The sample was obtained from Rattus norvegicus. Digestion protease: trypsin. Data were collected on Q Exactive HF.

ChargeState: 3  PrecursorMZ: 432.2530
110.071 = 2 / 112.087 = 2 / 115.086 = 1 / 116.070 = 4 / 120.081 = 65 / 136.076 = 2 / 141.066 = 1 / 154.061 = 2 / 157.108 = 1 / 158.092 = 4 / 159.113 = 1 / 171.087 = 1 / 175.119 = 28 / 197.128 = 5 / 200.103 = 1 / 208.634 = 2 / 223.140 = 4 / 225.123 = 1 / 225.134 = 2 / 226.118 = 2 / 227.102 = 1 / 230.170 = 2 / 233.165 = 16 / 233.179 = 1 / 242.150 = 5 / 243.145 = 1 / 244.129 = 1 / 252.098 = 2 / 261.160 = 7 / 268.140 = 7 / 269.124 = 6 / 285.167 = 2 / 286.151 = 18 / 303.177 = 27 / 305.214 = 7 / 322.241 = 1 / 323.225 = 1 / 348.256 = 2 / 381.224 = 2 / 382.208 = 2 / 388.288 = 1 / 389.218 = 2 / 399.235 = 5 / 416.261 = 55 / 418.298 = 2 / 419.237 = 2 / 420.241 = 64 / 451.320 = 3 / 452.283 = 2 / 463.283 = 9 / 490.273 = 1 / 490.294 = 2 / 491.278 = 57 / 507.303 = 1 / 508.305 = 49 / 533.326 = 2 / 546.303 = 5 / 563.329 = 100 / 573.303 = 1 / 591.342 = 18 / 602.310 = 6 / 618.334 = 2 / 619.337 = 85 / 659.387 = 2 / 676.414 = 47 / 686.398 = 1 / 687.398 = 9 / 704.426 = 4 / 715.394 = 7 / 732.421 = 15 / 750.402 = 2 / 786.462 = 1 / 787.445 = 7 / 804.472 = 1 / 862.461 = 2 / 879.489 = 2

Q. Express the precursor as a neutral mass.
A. Computed: 1293.737 Da. Method: (m/z − 1.00728) × 3.

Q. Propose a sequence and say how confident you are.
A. [+304.2071]-DAQLFIQR (prob. 0.99)

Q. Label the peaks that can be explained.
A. 112.087 imm R-NH3, 120.081 imm F, 157.108 y1-H2O, 158.092 y1-NH3, 175.119 y1, 200.103 internal AQ, 208.634 y3²⁺, 233.165 internal LF-CO, 242.150 internal QL, 261.160 internal LF, 285.167 y2-H2O, 286.151 y2-NH3, 303.177 y2, 305.214 whole tag, 389.218 internal QLF, 399.235 y3-NH3, 416.261 y3, 420.241 b1, 463.283 a2, 491.278 b2, 546.303 y4-NH3, 563.329 y4, 591.342 a3, 602.310 b3-NH3, 619.337 b3, 659.387 y5-NH3, 676.414 y5, 704.426 a4, 715.394 b4-NH3, 732.421 b4, 787.445 y6-NH3, 804.472 y6, 862.461 b5-NH3, 879.489 b5

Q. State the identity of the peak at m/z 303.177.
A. The signal at m/z 303.177 is annotated y2: the last 2 residues (QR), charge 1+.

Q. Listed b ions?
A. b1, b2, b3, b4 and b5.